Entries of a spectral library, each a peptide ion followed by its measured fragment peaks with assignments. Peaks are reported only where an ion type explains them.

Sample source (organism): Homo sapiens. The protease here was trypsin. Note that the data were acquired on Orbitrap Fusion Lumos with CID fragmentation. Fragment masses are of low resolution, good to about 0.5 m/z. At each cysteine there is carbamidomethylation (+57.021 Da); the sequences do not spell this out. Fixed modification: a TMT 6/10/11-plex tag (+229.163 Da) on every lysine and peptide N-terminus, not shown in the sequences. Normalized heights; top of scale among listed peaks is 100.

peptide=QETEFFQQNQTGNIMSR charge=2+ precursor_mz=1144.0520
358.19 / 17 <b1>
459.40 / 12 <a2>
487.25 / 25 <b2>
588.36 / 16 <b3>
717.31 / 93 <b4>
778.36 / 56 <y7>
836.44 / 13 <a5>
864.45 / 65 <b5>
865.38 / 12 <b5 13C>
906.45 / 16 <y8>
1011.51 / 61 <b6>
1012.45 / 15 <b6 13C>
1020.46 / 79 <y9>
1259.66 / 22 <y11-NH3>
1267.60 / 33 <b8>
1276.63 / 52 <y11>
1381.67 / 15 <b9>
1423.69 / 63 <y12>
1509.77 / 19 <b10>
1570.73 / 100 <y13>
1571.82 / 27 <y13 13C>
1699.81 / 14 <y14>
1781.91 / 19 <b13>
1783.02 / 15 <b13 13C>
1800.77 / 35 <y15>
1894.78 / 21 <b14>
1929.78 / 21 <y16>
Confidence: 99%